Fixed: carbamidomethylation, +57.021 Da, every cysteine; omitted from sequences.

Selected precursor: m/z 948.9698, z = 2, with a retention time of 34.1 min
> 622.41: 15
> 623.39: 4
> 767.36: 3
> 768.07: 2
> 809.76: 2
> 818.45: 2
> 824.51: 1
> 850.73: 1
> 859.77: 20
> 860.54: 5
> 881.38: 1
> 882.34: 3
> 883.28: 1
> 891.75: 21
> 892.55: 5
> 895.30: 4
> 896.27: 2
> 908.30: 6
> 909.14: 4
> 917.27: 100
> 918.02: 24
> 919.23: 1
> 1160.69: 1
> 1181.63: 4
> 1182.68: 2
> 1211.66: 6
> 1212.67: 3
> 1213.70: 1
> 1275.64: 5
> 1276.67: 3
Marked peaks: y5 = 622.41, y7 = 824.51, y10 = 1181.63, y13^2+ = 767.36, y15^2+ = 891.75, b10 = 1160.69, b11 = 1275.64, y5 M+1 = 623.39, y10 M+1 = 1182.68, b11 M+1 = 1276.67
Leading candidate: DM(ox)TPVRPFLSDATFQR [90%]
Modifications: oxidation on M2
Formula: C83H129N23O26S
Calculated mass: 1895.9200 Da
Matched intensity: 24%
Cleavages seen: 6 of 15
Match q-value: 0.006
Neutral mass: 1895.925 Da

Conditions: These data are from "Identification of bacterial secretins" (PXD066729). Cell envelopes isolated by mechanical breakage and differential centrifugation, Triton X-100 autolysis, ultracentrifugation, CsCl and sucrose gradients; nozzle-enriched fractions or SDS-PAGE bands trypsin-digested; label-free LC-MS/MS on Orbitrap Elite. Experimental condition: organism: Microcoleus autumnalis (Phormidium autumnale); material: cell envelope. The proteins were cleaved with trypsin. Fragmentation: CID; instrument: LTQ Orbitrap Elite. Fragment m/z values are accurate only to about 0.5.